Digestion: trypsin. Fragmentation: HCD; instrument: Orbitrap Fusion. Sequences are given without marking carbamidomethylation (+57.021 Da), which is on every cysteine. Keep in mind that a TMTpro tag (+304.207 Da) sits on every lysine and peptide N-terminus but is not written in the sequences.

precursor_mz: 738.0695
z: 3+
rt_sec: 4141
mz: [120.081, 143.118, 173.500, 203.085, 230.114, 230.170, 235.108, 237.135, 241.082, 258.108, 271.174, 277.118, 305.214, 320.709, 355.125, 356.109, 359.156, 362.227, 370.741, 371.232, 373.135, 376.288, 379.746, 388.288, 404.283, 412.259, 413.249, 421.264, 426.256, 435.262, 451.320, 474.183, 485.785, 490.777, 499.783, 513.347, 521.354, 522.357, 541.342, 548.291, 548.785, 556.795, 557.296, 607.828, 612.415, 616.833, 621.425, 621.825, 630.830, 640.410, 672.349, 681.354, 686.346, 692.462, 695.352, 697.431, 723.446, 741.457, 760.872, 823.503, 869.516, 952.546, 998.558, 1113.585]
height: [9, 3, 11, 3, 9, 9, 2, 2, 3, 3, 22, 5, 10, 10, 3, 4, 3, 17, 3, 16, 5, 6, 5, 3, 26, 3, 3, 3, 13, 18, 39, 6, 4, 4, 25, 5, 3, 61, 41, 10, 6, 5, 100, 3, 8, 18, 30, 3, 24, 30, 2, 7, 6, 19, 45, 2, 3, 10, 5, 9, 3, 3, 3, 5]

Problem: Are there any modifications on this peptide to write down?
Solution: No, there is none to report.

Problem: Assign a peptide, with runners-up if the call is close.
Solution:
1. VHVTQEDFEMAVAK (very high, 99%)

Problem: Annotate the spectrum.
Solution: 120.081 is immonium F | 203.085 is int MA | 230.114 is int TQ | 237.135 is int HV | 258.108 is int QE | 271.174 is b2++ | 277.118 is int FE | 305.214 is cleaved tag | 320.709 is b3++ | 355.125 is int QED-H2O | 359.156 is int TQE | 362.227 is b4-H2O++ | 371.232 is b4++ | 373.135 is int QED | 376.288 is a1 | 404.283 is b1 | 412.259 is y5++ | 426.256 is b5-H2O++ | 435.262 is b5++ | 451.320 is y1 | 474.183 is int TQED | 490.777 is b6-H2O++ | 499.783 is b6++ | 513.347 is a2 | 522.357 is y2 | 541.342 is b2 | 548.291 is b7-H2O++ | 548.785 is b7-NH3++ | 557.296 is b7++ | 607.828 is y8++ | 612.415 is a3 | 621.425 is y3 | 621.825 is b8-H2O++ | 630.830 is b8++ | 640.410 is b3 | 672.349 is y9++ | 686.346 is b9-H2O++ | 692.462 is y4 | 695.352 is b9++ | 723.446 is b4-H2O | 741.457 is b4 | 760.872 is b10++ | 823.503 is y5 | 869.516 is b5 | 952.546 is y6 | 998.558 is b6 | 1113.585 is b7

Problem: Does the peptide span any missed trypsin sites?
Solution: No missed cleavages.